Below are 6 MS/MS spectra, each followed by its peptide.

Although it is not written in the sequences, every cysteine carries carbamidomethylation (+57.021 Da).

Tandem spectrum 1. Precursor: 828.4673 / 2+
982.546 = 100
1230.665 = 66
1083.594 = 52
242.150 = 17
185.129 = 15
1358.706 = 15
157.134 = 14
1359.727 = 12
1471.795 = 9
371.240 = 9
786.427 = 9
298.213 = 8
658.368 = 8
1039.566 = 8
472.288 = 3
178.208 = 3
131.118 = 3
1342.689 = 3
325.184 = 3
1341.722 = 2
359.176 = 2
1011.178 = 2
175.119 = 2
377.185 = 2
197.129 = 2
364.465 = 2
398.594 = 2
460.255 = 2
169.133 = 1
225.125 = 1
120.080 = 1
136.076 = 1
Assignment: AILQFTPVQWTPVR
Posterior probability: 99%
Monoisotopic mass: 1654.9195 Da
Matched intensity: 85%
Bonds covered: 10 of 13
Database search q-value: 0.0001
Labelled peaks:
120.080: imm. F
157.134: a2
169.133: int PV-CO
175.119: y1
185.129: b2
197.129: int PV
242.150: int LQ
298.213: b3
371.240: y3
377.185: int QFT
472.288: y4
658.368: y5
786.427: y6
982.546: y8
1083.594: y9
1230.665: y10
1471.795: y12

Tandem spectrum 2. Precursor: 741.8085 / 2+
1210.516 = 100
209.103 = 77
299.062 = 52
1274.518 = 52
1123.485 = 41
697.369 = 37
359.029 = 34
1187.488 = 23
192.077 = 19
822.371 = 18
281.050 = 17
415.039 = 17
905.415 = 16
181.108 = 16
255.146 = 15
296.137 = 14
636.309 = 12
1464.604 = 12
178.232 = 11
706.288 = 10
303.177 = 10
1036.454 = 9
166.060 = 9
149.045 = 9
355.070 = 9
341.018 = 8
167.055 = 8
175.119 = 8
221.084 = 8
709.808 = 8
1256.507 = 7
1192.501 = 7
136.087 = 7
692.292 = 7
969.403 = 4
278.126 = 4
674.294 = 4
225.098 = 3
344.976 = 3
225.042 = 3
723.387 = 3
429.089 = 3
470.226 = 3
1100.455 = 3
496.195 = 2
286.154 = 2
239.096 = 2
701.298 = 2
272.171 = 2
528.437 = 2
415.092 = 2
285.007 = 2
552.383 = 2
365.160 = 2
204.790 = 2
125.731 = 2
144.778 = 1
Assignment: AHSSMM(ox)GEGFEQR
Posterior probability: 99%
Monoisotopic mass: 1481.6027 Da
Matched intensity: 58%
Bonds covered: 9 of 12
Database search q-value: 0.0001
Labelled peaks:
175.119: y1
181.108: a2
209.103: b2
278.126: b3-H2O
286.154: y2-NH3
296.137: b3
303.177: y2
365.160: b4-H2O
496.195: b5-H2O
636.309: y5
674.294: y12-CH4SO 2+
706.288: y12 2+
709.808: precursor-CH4SO 2+
822.371: y7
905.415: y8-CH4SO
969.403: y8
1036.454: y9-CH4SO
1100.455: y9
1123.485: y10-CH4SO
1187.488: y10
1210.516: y11-CH4SO
1256.507: y11-H2O
1274.518: y11

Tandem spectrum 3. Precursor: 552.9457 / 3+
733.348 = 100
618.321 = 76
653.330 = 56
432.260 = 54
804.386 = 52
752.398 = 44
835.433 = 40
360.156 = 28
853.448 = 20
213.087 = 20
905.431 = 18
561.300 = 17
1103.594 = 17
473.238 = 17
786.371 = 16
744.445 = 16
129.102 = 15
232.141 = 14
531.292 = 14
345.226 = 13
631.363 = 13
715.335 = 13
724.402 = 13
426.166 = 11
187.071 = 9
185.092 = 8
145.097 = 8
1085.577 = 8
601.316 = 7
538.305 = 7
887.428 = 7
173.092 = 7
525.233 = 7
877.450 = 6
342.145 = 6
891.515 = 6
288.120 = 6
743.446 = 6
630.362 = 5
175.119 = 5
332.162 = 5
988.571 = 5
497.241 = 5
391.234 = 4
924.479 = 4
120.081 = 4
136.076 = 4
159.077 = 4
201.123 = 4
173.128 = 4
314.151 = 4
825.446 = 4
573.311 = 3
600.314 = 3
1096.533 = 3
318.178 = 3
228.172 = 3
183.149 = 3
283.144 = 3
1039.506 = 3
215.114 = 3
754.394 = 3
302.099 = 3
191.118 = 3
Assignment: KVYFDVTADGESLGR
Posterior probability: 99%
Monoisotopic mass: 1655.8155 Da
Matched intensity: 74%
Bonds covered: 13 of 14
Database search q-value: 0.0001
Labelled peaks:
120.081: imm. F
136.076: imm. Y
145.097: int TA-CO
159.077: int AD-CO
173.092: int TA
173.128: int VT-CO
175.119: y1
187.071: int AD
201.123: int VT
215.114: y2-NH3
228.172: b2
232.141: y2
288.120: int TAD
302.099: int DGE
345.226: y3
391.234: b3
426.166: int YFD
432.260: y4
525.233: int VYFD
538.305: b4
561.300: y5
600.314: y6-H2O
618.321: y6
653.330: b5
715.335: y13 2+
724.402: a6
733.348: y7
752.398: b6
786.371: y8-H2O
804.386: y8
825.446: a7
835.433: b7-H2O
853.448: b7
887.428: y9-H2O
905.431: y9
924.479: b8
1039.506: b9
1096.533: b10

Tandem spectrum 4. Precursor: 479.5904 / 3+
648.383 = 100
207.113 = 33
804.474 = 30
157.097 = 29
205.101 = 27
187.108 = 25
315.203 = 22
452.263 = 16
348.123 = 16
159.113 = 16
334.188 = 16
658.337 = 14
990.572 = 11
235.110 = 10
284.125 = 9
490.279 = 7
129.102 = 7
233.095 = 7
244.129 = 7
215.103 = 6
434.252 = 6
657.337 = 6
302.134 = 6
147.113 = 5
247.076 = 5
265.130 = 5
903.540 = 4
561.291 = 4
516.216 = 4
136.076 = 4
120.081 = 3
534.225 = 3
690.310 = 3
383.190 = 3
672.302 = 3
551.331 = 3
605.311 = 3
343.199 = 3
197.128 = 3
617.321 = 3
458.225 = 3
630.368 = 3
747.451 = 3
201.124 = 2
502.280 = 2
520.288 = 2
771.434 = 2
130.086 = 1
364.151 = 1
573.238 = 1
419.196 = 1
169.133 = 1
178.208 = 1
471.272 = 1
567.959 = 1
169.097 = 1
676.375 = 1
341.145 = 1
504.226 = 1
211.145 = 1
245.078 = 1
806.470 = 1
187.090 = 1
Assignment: TMDVSVGVPVHPAK
Posterior probability: 99%
Monoisotopic mass: 1435.7493 Da
Matched intensity: 77%
Bonds covered: 11 of 13
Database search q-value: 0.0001
Labelled peaks:
129.102: y1-H2O
130.086: y1-NH3
147.113: y1
157.097: int VG
159.113: int VS-CO
169.097: int PA
169.133: int VP-CO
187.108: int VS
197.128: int VP
201.124: y2-NH3
205.101: a2
215.103: int DV
233.095: b2
244.129: int SVG
247.076: int MD
284.125: int DVS-H2O
302.134: int DVS
315.203: y3
334.188: int PVH
343.199: int VSVG
348.123: b3
434.252: y4-H2O
452.263: y4
502.280: int PVHPA
516.216: b5-H2O
534.225: b5
551.331: y5
648.383: y6
672.302: b7-H2O
690.310: b7
747.451: y7
804.474: y8
903.540: y9
990.572: y10

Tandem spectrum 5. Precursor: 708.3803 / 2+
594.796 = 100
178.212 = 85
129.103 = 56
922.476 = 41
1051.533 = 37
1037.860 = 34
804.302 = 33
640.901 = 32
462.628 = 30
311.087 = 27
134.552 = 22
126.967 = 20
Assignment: KVHEVFETVAEK
Posterior probability: 90%
Monoisotopic mass: 1414.7456 Da
Matched intensity: 45%
Bonds covered: 3 of 11
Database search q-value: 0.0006
Labelled peaks:
129.103: y1-H2O
594.796: y10 2+
922.476: y8
1051.533: y9

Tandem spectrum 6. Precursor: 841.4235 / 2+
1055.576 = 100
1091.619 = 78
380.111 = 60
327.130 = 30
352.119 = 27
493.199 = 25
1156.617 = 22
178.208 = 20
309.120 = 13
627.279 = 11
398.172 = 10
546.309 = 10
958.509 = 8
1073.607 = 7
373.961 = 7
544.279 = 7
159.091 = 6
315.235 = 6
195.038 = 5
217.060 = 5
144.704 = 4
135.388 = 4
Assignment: (pyro)-QSQAQTPIEDLAELR
Posterior probability: 90%
Monoisotopic mass: 1680.8319 Da
Matched intensity: 42%
Bonds covered: 5 of 14
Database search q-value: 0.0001
Labelled peaks:
309.120: b3-H2O
327.130: b3
398.172: b4
627.279: b6
958.509: y8
1055.576: y9
1156.617: y10

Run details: The study's record names Spodoptera frugiperda and Trichoplusia ni. The enzyme used for digestion was trypsin. The peak lists were processed by MaxQuant, which moves fragments of known charge to their 1+ m/z.